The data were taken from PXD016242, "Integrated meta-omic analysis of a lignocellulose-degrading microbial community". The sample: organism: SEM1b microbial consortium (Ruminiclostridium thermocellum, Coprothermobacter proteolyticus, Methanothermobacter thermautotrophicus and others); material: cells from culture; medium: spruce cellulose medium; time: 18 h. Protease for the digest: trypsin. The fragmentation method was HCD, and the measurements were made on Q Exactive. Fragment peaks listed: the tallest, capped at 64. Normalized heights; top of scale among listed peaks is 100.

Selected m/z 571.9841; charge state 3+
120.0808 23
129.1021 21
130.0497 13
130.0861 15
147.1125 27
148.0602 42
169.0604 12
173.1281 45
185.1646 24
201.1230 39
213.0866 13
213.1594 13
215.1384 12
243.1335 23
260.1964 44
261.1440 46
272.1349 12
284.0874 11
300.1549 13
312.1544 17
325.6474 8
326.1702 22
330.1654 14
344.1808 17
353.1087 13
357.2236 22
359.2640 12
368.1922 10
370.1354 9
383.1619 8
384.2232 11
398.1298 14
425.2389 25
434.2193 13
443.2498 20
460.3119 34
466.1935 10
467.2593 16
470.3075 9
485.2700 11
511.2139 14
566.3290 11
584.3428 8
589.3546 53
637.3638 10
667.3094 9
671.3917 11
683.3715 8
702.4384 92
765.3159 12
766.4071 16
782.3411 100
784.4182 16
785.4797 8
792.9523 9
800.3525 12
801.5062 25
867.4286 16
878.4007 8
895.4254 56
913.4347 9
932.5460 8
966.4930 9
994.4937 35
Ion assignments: 129.1021 -> y1-H2O, 130.0861 -> y1-NH3, 147.1125 -> y1, 169.0604 -> b2-H2O, 173.1281 -> TV-CO internal, 185.1646 -> IV-CO internal, 201.1230 -> TV internal, 213.1594 -> IV internal, 215.1384 -> IE-CO internal, 243.1335 -> IE internal, 260.1964 -> y2, 272.1349 -> RD internal, 284.0874 -> b3-H2O, 312.1544 -> ETV-H2O internal, 326.1702 -> IET-H2O internal, 330.1654 -> ETV internal, 344.1808 -> IET internal, 359.2640 -> y3, 398.1298 -> b4-H2O, 443.2498 -> VIET internal, 460.3119 -> y4, 511.2139 -> b5-H2O, 589.3546 -> y5, 667.3094 -> b6-H2O, 702.4384 -> y6, 782.3411 -> b7-H2O, 784.4182 -> b14++, 792.9523 -> y14++, 800.3525 -> b7, 801.5062 -> y7, 895.4254 -> b8-H2O, 913.4347 -> b8, 994.4937 -> b9-H2O
Match: EGDNIRDIVIETVLK (confidence 99%)
Precursor error: -0.2 ppm
Share of listed intensity explained: 67%
Bond coverage: 9 of 14
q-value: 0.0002
Residues whose order the peaks leave open: G2-D7